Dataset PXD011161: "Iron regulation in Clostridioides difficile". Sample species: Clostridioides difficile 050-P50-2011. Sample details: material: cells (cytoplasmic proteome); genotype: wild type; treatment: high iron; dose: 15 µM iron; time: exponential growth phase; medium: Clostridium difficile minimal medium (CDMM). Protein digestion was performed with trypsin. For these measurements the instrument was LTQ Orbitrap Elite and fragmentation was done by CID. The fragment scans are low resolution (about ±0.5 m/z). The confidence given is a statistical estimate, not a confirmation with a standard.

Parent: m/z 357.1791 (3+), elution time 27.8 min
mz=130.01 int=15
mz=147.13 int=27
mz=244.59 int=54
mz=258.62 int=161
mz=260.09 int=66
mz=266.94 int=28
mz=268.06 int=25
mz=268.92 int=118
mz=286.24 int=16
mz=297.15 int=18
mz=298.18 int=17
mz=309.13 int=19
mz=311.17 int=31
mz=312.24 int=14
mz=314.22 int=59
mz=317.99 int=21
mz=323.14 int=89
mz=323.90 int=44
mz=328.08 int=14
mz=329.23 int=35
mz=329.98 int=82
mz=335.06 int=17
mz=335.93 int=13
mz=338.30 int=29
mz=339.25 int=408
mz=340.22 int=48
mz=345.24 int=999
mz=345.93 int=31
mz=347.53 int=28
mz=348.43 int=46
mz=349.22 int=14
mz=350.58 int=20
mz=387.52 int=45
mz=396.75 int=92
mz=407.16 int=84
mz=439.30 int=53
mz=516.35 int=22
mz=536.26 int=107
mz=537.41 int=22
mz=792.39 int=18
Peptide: EKFEEM[Oxidation]IK, firm
Modifications: oxidation on M6; Formula: C47H76N10O16S; Precursor error: -0.6 ppm; Explained intensity: 23%; Precursor neutral mass: 1068.515 Da; Order not fixed by the main ion series: E1-E4, M6-I7
Ion assignments: {"y1": 147.13, "b4-18(2+)": 258.62, "y4(2+)": 268.92, "b5-18(2+)": 323.14, "b6-18(2+)": 396.75, "y3": 407.16, "y4": 536.26, "y4 13C": 537.41}